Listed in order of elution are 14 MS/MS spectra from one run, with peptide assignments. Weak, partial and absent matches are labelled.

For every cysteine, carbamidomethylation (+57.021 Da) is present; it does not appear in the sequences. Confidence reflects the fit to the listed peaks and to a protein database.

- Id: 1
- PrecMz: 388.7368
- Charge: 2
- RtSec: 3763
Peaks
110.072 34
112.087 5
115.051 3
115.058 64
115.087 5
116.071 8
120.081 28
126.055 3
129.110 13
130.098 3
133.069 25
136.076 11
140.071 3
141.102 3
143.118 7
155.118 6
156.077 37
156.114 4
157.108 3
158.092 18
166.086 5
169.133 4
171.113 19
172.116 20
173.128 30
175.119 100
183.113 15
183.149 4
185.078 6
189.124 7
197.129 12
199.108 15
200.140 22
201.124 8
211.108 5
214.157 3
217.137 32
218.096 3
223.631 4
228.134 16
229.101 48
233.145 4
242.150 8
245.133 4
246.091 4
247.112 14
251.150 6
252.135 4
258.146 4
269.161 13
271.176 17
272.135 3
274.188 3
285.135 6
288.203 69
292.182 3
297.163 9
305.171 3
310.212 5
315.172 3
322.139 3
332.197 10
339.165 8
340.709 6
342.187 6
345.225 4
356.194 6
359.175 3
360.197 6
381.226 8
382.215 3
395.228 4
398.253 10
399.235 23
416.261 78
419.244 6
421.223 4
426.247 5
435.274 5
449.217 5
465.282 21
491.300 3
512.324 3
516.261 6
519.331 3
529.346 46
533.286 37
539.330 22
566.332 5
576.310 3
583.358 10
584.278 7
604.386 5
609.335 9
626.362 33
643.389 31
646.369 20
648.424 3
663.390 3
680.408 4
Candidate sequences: {"IPTPVIH": "medium, 75%"}
Ion assignments: 110.072 is imm. H; 156.077 is y1; 183.149 is a2; 233.145 is y4^2+; 251.150 is y2-H2O; 269.161 is y2; 332.197 is y6^2+; 465.282 is y4; 566.332 is y5; 663.390 is y6

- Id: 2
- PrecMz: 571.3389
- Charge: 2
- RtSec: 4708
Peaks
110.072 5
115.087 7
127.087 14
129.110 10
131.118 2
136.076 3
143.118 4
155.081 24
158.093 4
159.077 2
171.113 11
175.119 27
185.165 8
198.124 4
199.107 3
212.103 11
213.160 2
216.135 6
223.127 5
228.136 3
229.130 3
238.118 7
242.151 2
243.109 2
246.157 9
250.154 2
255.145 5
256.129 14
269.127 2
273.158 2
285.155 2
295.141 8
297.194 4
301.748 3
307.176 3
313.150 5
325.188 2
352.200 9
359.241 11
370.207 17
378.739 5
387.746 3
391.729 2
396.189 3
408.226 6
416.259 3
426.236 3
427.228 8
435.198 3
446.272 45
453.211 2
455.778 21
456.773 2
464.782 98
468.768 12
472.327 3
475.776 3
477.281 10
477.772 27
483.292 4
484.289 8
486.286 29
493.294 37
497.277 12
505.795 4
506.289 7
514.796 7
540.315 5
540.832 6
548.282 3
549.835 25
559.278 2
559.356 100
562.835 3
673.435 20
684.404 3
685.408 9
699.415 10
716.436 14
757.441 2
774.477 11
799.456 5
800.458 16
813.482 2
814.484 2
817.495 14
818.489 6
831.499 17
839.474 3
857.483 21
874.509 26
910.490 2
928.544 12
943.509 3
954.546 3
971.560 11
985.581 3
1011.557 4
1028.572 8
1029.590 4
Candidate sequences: {"LGPGTR[Deamidated]LSLAR": "fairly high, 90%"}
Ion assignments: 127.087 is internal-GP-CO; 143.118 is a2; 155.081 is internal-GP; 158.093 is y1-NH3; 159.077 is internal-GT; 171.113 is b2; 175.119 is y1; 212.103 is internal-GPG; 229.130 is y2-NH3; 238.118 is internal-PGT-H2O; 246.157 is y2; 250.154 is b3-H2O; 256.129 is internal-PGT; 297.194 is a4; 307.176 is b4-H2O; 313.150 is internal-GPGT; 325.188 is b4; 359.241 is y3; 408.226 is b5-H2O; 426.236 is b5; 446.272 is y4; 477.281 is y9-H2O^2+; 477.772 is y9-NH3^2+; 486.286 is y9^2+; 505.795 is y10-H2O^2+; 514.796 is y10^2+; 559.356 is y5; 699.415 is y6-NH3; 716.436 is y6; 800.458 is y7-NH3; 817.495 is y7; 857.483 is y8-NH3; 874.509 is y8; 954.546 is y9-NH3; 971.560 is y9; 1011.557 is y10-NH3

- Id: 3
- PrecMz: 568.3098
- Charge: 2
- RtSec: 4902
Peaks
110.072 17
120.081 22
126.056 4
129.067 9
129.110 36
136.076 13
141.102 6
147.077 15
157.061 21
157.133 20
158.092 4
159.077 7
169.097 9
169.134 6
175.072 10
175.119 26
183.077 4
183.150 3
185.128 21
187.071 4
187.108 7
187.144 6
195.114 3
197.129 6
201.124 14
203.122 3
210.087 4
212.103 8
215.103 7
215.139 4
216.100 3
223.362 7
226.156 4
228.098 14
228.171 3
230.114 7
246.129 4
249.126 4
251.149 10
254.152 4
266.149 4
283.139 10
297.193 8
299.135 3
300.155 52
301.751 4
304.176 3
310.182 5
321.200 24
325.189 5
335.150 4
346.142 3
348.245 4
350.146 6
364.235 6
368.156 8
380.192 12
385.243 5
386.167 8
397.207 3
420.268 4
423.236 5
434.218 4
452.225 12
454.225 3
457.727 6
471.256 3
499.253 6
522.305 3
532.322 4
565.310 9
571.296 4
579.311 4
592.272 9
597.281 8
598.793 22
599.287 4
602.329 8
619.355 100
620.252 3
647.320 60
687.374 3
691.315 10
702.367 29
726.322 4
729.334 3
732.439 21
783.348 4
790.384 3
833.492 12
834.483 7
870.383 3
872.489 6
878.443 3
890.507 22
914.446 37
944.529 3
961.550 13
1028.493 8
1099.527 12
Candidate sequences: {"SSAGTLPVTFR": "high, 99%"}
Ion assignments: 120.081 is imm. F; 147.077 is a2; 157.061 is b2-H2O; 158.092 is y1-NH3; 175.072 is b2; 175.119 is y1; 212.103 is internal-AGT-H2O; 216.100 is internal-SAG; 228.098 is b3-H2O; 230.114 is internal-AGT; 304.176 is y2-H2O; 310.182 is y5^2+; 386.167 is b5-H2O; 423.236 is y3; 499.253 is b6-H2O; 522.305 is y4; 602.329 is y5-NH3; 619.355 is y5; 732.439 is y6; 833.492 is y7; 872.489 is y8-H2O; 890.507 is y8; 944.529 is y9-NH3; 961.550 is y9

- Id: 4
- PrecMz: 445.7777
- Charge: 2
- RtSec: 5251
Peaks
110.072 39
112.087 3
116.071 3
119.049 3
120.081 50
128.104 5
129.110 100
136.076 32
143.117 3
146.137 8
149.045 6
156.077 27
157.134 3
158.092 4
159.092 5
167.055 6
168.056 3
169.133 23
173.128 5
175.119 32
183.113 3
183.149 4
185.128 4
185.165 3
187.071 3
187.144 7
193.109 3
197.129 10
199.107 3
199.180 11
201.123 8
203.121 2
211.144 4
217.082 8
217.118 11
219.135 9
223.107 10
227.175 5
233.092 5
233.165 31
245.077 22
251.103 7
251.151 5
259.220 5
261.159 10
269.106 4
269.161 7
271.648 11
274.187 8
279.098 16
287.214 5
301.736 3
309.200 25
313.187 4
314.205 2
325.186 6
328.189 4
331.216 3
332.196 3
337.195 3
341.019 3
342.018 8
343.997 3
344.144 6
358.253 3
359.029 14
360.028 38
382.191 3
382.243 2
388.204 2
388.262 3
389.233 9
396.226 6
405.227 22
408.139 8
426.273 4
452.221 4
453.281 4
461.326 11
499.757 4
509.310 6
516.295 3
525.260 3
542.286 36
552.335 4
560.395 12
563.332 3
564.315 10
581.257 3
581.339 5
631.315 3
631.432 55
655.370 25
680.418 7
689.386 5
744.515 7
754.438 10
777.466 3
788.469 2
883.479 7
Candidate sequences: {"IPVQALLH": "fairly high, 90%"}
Ion assignments: 110.072 is imm. H; 156.077 is y1; 183.149 is a2; 211.144 is b2; 251.151 is y2-H2O; 269.161 is y2; 332.196 is y6-NH3^2+; 382.243 is y3; 389.233 is y7^2+; 453.281 is y4; 509.310 is b5; 564.315 is y5-NH3; 581.339 is y5; 680.418 is y6; 777.466 is y7

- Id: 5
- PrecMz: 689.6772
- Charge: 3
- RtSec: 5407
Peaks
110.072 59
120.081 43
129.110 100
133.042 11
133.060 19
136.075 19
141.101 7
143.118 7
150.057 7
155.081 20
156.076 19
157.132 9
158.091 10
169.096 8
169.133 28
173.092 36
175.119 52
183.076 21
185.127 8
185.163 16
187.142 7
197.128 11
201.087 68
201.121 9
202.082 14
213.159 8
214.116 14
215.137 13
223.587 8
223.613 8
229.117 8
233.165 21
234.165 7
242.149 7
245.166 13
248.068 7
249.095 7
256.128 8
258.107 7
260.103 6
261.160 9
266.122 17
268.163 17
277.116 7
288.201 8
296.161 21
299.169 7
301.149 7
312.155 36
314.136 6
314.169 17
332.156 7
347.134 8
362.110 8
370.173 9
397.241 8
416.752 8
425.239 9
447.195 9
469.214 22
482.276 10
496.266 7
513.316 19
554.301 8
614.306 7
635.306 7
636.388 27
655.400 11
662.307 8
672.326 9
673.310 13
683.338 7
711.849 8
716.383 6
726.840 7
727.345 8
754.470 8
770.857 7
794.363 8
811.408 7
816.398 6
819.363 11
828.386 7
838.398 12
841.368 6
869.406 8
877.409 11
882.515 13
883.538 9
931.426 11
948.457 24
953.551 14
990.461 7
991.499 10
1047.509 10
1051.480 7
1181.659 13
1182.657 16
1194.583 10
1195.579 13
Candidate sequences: {"EAIVNSCVFVHQTLHQAN": "high, 99%"}
Ion assignments: 110.072 is imm. H; 120.081 is imm. F; 133.042 is imm. C(cam); 133.060 is y1; 173.092 is a2; 183.076 is b2-H2O; 201.087 is b2; 296.161 is b3-H2O; 301.149 is internal-VNS; 314.169 is b3; 332.156 is y3; 347.134 is internal-SCV; 362.110 is internal-NSC; 469.214 is y4; 614.306 is b6; 683.338 is y6; 727.345 is y12^2+; 770.857 is y13^2+; 794.363 is y7-NH3; 811.408 is y7; 819.363 is y14-NH3^2+; 877.409 is y15^2+; 931.426 is y8-NH3; 948.457 is y8; 1047.509 is y9; 1194.583 is y10; 1195.579 is y10 iso1

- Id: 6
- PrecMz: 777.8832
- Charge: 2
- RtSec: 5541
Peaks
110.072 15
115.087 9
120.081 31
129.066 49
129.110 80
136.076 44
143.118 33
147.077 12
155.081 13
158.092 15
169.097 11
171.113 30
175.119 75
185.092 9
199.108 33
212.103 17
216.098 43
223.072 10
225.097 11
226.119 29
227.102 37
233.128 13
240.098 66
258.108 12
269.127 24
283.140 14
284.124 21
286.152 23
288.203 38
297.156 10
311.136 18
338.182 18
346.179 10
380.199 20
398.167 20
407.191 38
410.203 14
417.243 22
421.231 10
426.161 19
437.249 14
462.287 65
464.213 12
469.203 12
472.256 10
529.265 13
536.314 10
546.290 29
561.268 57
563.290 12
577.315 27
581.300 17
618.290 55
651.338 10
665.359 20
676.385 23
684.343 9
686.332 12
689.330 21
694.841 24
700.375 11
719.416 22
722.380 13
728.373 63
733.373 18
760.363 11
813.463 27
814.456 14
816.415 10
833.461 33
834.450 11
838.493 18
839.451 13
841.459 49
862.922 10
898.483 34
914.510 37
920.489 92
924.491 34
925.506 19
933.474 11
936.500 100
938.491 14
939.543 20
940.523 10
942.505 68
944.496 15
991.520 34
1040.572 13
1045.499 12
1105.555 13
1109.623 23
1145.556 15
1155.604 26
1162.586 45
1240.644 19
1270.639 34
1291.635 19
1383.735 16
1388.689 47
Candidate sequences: {"SQPSPQAGLAGPGPAGY": "medium, 70%"}
Ion assignments: 136.076 is imm. Y; 216.098 is b2; 407.191 is y4; 464.213 is y5; 561.268 is y6; 618.290 is y7; 689.330 is y8

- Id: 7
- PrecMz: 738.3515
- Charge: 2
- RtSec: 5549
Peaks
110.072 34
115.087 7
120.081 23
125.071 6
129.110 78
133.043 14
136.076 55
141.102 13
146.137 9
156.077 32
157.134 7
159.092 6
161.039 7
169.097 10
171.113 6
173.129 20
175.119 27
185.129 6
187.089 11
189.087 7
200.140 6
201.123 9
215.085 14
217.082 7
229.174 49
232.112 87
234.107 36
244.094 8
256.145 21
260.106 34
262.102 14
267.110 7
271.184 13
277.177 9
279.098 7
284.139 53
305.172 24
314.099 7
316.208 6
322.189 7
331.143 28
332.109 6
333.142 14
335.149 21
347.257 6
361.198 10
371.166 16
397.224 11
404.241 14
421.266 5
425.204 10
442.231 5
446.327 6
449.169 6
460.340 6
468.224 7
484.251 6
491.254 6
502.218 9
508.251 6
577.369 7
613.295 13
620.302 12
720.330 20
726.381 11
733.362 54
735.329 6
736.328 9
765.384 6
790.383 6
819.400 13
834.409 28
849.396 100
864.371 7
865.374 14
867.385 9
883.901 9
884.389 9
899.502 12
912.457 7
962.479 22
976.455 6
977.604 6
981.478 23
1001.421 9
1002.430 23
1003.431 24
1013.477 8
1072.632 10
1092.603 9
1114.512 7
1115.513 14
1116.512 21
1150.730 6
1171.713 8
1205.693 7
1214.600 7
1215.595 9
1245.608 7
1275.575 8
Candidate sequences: {"TVDFGHVTEEWR": "medium, 70%"}
Ion assignments: 110.072 is imm. H; 120.081 is imm. F; 159.092 is imm. W; 173.129 is a2; 175.119 is y1; 201.123 is b2; 361.198 is y2; 720.330 is y5; 819.400 is y6; 1013.477 is y8; 1275.575 is y10

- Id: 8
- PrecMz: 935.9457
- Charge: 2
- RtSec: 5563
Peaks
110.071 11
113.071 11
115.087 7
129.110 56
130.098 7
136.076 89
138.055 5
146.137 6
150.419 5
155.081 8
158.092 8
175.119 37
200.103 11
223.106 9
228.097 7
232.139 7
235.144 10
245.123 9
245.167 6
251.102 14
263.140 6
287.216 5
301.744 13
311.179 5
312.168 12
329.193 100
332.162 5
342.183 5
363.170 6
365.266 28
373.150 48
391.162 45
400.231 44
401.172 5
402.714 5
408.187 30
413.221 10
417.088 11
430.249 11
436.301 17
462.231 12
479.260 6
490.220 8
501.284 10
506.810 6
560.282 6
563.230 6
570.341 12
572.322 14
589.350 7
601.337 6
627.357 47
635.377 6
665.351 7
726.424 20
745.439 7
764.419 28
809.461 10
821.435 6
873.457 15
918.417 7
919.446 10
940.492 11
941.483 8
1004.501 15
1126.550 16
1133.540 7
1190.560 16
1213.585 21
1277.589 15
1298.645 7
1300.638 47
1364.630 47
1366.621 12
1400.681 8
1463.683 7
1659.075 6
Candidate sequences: {"RSYVSSGEMM[Oxidation]VGGLAPGR at M+1": "medium, 80%", "RSYVSSGEM[Oxidation]MVGGLAPGR at M+1": "very low, 10%"}
The fragments leave the site open.
Ion assignments for the leading candidate: 136.076 is imm. Y; 155.081 is internal-PG; 158.092 is y1-NH3; 175.119 is y1; 223.106 is internal-SY-CO; 232.139 is y2; 235.144 is internal-YV-CO; 251.102 is internal-SY; 263.140 is internal-YV; 312.168 is y3-NH3; 329.193 is y3; 400.231 is y4; 490.220 is b9-H2O^2+; 570.341 is y6; 627.357 is y7; 726.424 is y8; 809.461 is y9-CH4SO; 873.457 is y9; 1004.501 is y10; 1133.540 is y11; 1190.560 is y12; 1277.589 is y13; 1300.638 is y14-CH4SO; 1364.630 is y14; 1463.683 is y15

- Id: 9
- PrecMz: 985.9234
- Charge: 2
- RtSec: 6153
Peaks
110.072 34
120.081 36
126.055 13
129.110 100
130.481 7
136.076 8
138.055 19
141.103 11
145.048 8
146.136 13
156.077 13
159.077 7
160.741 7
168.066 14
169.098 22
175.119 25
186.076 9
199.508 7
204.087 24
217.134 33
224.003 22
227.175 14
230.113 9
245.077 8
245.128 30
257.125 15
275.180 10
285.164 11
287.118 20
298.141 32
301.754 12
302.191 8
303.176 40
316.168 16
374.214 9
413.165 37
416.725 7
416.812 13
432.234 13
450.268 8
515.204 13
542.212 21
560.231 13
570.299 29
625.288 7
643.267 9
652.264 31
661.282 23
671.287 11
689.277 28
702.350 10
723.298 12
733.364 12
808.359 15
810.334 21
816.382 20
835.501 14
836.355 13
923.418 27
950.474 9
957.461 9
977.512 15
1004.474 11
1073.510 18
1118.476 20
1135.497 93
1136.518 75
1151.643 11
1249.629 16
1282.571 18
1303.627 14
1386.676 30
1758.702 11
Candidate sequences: {"FPAEDEFPDLSAHNNHM": "high, 99%"}
Ion assignments: 110.072 is imm. H; 120.081 is imm. F; 217.134 is a2; 245.128 is b2; 287.118 is y2; 298.141 is internal-PAE; 316.168 is b3; 413.165 is internal-PAED; 515.204 is y4; 542.212 is internal-PAEDE; 560.231 is b5; 652.264 is y5; 661.282 is a6; 689.277 is b6; 723.298 is y6; 808.359 is a7; 810.334 is y7; 836.355 is b7; 923.418 is y8; 1118.476 is y10-NH3; 1135.497 is y10; 1282.571 is y11

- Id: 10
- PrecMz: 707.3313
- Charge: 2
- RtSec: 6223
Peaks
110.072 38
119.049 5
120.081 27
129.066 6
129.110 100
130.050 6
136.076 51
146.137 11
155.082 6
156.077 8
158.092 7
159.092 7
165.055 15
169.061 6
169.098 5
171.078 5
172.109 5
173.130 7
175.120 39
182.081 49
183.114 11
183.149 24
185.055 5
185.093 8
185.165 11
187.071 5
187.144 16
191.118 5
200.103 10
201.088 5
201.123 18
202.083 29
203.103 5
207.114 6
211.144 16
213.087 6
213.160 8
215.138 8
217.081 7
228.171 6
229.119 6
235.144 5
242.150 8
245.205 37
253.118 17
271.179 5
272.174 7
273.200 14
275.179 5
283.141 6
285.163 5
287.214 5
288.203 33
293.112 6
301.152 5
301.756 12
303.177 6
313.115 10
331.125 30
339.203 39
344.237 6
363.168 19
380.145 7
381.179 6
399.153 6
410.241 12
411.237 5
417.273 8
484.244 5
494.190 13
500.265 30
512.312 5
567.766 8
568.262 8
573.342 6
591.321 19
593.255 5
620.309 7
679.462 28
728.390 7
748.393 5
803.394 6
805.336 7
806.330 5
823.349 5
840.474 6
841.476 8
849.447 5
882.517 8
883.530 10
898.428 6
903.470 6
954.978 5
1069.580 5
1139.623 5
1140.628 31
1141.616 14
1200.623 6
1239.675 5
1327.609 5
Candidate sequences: {"NSEYVTEPIQAY": "high, 99%"}
Ion assignments: 136.076 is imm. Y; 182.081 is y1; 185.055 is b2-NH3; 202.083 is b2; 253.118 is y2; 313.115 is b3-H2O; 331.125 is b3; 339.203 is internal-PIQ; 363.168 is y3-H2O; 380.145 is internal-SEY; 381.179 is y3; 410.241 is internal-PIQA; 494.190 is b4; 591.321 is y5; 593.255 is b5; 803.394 is y7-H2O; 805.336 is b7-H2O; 823.349 is b7

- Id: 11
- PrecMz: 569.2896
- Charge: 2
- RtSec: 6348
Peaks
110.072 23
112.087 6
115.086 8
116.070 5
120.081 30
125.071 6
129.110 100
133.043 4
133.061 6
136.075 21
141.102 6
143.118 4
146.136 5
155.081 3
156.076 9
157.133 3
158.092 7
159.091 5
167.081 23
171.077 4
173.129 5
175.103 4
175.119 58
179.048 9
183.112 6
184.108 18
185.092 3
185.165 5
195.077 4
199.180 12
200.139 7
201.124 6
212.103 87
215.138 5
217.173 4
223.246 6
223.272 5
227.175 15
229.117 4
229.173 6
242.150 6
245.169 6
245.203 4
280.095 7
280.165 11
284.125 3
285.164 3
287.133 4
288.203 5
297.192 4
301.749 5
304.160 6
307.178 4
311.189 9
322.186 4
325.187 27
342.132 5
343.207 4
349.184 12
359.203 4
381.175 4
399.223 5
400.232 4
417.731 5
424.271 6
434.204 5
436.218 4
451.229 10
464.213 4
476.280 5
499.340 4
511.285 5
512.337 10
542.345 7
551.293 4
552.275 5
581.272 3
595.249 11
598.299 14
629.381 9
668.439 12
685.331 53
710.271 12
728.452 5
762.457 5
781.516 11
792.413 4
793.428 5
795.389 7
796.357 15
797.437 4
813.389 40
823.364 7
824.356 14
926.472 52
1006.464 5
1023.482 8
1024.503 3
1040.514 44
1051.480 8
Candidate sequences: {"PNLQSFFER": "high, 99%"}
Ion assignments: 112.087 is imm. R-NH3; 120.081 is imm. F; 158.092 is y1-NH3; 175.119 is y1; 184.108 is a2; 195.077 is b2-NH3; 212.103 is b2; 242.150 is internal-LQ; 287.133 is y2-NH3; 297.192 is a3; 304.160 is y2; 307.178 is b3-H2O; 325.187 is b3; 434.204 is y3-NH3; 436.218 is b4-NH3; 451.229 is y3; 581.272 is y4-NH3; 598.299 is y4; 685.331 is y5; 796.357 is y6-NH3; 813.389 is y6; 926.472 is y7; 1023.482 is y8-NH3; 1040.514 is y8

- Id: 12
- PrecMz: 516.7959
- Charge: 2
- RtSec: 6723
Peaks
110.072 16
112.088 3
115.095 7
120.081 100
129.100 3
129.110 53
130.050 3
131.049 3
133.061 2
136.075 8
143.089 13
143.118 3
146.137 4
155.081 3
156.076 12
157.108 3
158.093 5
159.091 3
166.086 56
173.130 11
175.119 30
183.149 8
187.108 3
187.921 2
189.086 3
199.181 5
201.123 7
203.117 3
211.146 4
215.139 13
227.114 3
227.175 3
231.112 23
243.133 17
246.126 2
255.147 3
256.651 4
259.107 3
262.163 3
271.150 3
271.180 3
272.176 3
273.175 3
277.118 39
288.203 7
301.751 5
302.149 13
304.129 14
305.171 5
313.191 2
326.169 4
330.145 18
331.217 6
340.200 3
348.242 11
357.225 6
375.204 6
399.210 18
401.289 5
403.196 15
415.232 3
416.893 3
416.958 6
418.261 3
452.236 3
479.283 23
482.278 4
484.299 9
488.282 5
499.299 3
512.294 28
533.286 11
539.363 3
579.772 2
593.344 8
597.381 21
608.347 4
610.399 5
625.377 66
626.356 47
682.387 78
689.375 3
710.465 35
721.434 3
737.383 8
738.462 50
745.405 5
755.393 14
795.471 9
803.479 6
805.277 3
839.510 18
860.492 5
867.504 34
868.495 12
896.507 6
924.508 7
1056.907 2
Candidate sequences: {"RNQLLLEF": "high, 98%"}
Ion assignments: 112.088 is imm. R-NH3; 120.081 is imm. F; 166.086 is y1; 256.651 is b4^2+; 271.150 is b2; 277.118 is y2-H2O; 313.191 is b5^2+; 399.210 is b3; 484.299 is a4; 512.294 is b4; 597.381 is a5; 608.347 is b5-NH3; 625.377 is b5; 710.465 is a6; 721.434 is b6-NH3; 738.462 is b6; 839.510 is a7; 867.504 is b7

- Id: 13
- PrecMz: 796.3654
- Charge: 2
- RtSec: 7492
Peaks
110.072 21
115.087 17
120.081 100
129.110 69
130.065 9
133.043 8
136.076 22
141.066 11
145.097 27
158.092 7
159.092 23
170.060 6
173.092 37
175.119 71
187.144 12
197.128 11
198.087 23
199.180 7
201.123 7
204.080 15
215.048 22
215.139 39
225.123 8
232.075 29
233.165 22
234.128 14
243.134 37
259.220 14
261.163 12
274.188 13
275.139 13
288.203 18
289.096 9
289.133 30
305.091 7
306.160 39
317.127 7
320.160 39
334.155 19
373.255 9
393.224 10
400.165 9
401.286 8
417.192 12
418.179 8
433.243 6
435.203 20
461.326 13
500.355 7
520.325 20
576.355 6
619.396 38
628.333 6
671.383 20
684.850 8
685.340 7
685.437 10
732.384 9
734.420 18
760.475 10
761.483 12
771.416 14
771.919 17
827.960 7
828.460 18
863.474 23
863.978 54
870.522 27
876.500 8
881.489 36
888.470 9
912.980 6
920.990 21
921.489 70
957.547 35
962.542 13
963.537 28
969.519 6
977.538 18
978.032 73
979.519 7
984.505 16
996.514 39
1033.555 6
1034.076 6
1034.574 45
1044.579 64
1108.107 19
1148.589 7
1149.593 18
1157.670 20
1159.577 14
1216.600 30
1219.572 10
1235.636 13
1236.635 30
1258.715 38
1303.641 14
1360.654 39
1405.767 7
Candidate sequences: {"ACGSGYDFDVFVVR": "high, 99%"}
Ion assignments: 120.081 is imm. F; 133.043 is imm. C(cam); 136.076 is imm. Y; 158.092 is y1-NH3; 175.119 is y1; 204.080 is a2; 232.075 is b2; 274.188 is y2; 289.096 is b3; 305.091 is internal-CGS; 373.255 is y3; 520.325 is y4; 619.396 is y5; 734.420 is y6; 863.474 is y7-H2O; 881.489 is y7; 996.514 is y8; 1159.577 is y9; 1216.600 is y10; 1303.641 is y11; 1360.654 is y12

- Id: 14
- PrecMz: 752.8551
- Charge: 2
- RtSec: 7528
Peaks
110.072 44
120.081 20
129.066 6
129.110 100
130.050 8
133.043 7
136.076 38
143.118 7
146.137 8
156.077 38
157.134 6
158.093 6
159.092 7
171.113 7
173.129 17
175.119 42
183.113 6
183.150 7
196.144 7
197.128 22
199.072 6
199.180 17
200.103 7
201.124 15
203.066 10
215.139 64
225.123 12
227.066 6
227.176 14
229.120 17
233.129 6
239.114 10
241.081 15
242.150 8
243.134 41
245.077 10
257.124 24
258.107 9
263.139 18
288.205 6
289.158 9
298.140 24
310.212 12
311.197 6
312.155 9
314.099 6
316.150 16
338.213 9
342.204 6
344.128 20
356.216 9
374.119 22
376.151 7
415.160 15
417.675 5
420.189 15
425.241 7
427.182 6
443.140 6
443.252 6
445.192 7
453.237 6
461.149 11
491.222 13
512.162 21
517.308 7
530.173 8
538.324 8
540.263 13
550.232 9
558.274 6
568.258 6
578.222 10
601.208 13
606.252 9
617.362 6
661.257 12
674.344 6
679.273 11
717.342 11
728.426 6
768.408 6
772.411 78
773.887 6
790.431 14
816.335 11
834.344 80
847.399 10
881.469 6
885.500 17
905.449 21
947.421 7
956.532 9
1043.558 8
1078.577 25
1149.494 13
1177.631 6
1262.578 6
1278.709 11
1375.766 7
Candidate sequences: {"ELLDSLPMDAYTH": "high, 99%"}
Ion assignments: 110.072 is imm. H; 136.076 is imm. Y; 156.077 is y1; 215.139 is a2; 225.123 is b2-H2O; 239.114 is y2-H2O; 243.134 is b2; 257.124 is y2; 298.140 is internal-LDS-H2O; 316.150 is internal-LDS; 338.213 is b3-H2O; 342.204 is internal-LLD; 344.128 is internal-PMD; 356.216 is b3; 417.675 is y7^2+; 420.189 is y3; 453.237 is b4-H2O; 491.222 is y4; 540.263 is b5-H2O; 558.274 is b5; 606.252 is y5; 679.273 is internal-PMDAYT; 768.408 is b7; 816.335 is y7-H2O; 834.344 is y7; 947.421 is y8; 1149.494 is y10; 1262.578 is y11

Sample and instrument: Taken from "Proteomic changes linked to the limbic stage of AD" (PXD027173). Biological source: Homo sapiens. Recorded for this sample: material: brain tissue, entorhinal cortex; clinical group: Alzheimer's disease (Braak stage III-IV); extract: NAS-d3 chemical acetylation, unenriched peptides (global proteome and acetylome). The peptides result from digestion with trypsin. Instrument and fragmentation method: Q Exactive HF, HCD.